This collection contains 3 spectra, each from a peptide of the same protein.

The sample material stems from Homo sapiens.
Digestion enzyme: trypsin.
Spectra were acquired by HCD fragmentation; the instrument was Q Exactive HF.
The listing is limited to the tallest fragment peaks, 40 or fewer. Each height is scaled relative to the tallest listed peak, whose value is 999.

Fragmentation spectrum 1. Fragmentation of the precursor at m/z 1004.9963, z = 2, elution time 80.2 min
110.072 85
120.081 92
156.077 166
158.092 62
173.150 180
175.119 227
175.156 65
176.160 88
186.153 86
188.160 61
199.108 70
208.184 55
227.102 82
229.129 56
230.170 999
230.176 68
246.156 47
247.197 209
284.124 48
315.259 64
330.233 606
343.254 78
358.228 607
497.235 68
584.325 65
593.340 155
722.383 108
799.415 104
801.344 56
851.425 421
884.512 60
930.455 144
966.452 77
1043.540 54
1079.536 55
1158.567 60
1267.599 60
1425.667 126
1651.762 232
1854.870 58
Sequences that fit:
* (tmt)-QPEGTGMIDEEFTVAR (0.99)
Identified fragments: 120.081 = F immonium, 158.092 = y1-NH3+, 175.119 = y1+, 199.108 = int PE-CO, 227.102 = int PE, 229.129 = y2-NH3+, 230.170 = tag ion, 246.156 = y2+, 284.124 = int PEG, 330.233 = a1+, 358.228 = b1+, 584.325 = b3+, 593.340 = y5+, 722.383 = y6+, 799.415 = b6+, 851.425 = y7+, 930.455 = b7+, 966.452 = y8+, 1043.540 = b8+, 1079.536 = y9+, 1158.567 = b9+, 1267.599 = y11+, 1425.667 = y13+, 1651.762 = y15+

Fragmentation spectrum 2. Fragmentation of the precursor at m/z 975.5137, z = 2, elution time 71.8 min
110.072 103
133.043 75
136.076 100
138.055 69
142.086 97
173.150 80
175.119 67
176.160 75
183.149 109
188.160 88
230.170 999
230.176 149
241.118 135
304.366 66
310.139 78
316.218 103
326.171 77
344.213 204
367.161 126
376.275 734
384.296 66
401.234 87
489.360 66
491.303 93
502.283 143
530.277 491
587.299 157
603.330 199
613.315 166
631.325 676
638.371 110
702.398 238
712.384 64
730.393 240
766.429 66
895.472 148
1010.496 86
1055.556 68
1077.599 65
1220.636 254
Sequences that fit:
* (tmt)-NGETVPIDEQFDK(tmt) (0.99)
Identified fragments: 230.170 = tag ion, 316.218 = a1+, 326.171 = int PID, 344.213 = b1+, 376.275 = y1+, 401.234 = b2+, 491.303 = y2+, 502.283 = a3+, 530.277 = b3+, 603.330 = a4+, 613.315 = b4-H2O+, 631.325 = b4+, 638.371 = y3+, 702.398 = a5+, 712.384 = b5-H2O+, 730.393 = b5+, 766.429 = y4+, 895.472 = y5+, 1010.496 = y6+, 1055.556 = b8+, 1220.636 = y8+

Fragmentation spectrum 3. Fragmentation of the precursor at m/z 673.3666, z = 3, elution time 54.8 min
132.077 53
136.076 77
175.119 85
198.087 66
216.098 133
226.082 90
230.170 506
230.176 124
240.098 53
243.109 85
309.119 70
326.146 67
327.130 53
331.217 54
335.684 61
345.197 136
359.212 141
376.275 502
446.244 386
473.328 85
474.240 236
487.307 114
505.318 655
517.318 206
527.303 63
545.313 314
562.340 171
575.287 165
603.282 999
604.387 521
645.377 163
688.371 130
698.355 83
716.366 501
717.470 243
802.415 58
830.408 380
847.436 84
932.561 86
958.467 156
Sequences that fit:
* (tmt)-DEEINQQSQLVEK(tmt) (0.99)
Identified fragments: 198.087 = int QS-H2O, 216.098 = int QS, 230.170 = tag ion, 243.109 = int NQ, 345.197 = b1+, 376.275 = y1+, 446.244 = a2+, 474.240 = b2+, 487.307 = y2-H2O+, 505.318 = y2+, 575.287 = a3+, 603.282 = b3+, 604.387 = y3+, 688.371 = a4+, 698.355 = b4-H2O+, 716.366 = b4+, 717.470 = y4+, 802.415 = a5+, 830.408 = b5+, 932.561 = y6+, 958.467 = b6+

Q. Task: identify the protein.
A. Kinesin-1 heavy chain (KIF5B, P33176).

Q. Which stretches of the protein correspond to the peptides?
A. NGETVPIDEQFDK (370-382), DEEINQQSQLVEK (436-448), QPEGTGMIDEEFTVAR (576-591).

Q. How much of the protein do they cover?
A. 42 of its 963 residues (4%).